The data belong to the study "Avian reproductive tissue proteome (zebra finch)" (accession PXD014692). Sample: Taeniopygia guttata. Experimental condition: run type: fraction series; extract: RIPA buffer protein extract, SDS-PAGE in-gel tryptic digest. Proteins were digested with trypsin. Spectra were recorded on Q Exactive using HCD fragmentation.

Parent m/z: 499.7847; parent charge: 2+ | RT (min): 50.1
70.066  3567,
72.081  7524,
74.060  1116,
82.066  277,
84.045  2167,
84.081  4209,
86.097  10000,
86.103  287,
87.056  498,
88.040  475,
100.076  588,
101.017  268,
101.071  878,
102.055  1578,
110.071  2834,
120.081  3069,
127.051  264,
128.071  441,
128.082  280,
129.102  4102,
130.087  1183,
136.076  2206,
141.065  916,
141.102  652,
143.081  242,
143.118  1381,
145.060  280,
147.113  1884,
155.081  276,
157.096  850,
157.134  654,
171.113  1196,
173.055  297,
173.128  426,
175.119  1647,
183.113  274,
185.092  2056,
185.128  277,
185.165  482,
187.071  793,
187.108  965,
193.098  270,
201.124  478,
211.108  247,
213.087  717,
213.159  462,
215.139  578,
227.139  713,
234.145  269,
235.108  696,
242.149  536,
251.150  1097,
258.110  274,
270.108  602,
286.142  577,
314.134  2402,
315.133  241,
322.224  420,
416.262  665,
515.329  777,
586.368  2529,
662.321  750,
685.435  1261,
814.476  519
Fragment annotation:
  72.081 Imm-V
  74.060 Imm-T
  84.045 Imm-E-H2O
  86.097 Imm-L/I
  100.076 a1+
  101.071 Imm-Q
  102.055 Imm-E
  128.071 b1+
  157.096 a2+
  175.119 y1+
  185.092 b2+
  286.142 a3+
  314.134 b3+
  416.262 y3+
  515.329 y4+
  586.368 y5+
  685.435 y6+
  814.476 y7+
Interpretation: (+26.02)-TGEVAVLQR 75%; alternatively another sequence or form 25%
Measured neutral mass: 997.555 Da